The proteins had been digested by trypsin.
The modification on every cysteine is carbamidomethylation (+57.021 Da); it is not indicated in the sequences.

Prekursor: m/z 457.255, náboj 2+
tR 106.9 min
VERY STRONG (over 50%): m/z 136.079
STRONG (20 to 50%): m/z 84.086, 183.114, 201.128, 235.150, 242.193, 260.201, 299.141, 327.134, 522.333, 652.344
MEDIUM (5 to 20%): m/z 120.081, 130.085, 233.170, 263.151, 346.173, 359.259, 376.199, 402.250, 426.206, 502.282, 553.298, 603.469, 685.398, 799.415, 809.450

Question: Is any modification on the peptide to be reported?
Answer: No, there is none to report.

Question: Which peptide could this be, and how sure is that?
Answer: EVYYVLK
Estimated confidence: near certain, 98%
Runners-up: -

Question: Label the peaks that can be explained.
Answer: y1-NH3 = 130.085, y2 = 260.201, y3 = 359.259, y4 = 522.333, y5 = 685.398

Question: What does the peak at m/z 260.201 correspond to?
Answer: m/z 260.201 corresponds to y2, i.e. the last 2 residues (LK), charge 1+.

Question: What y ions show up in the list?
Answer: y2, y3, y4 and y5.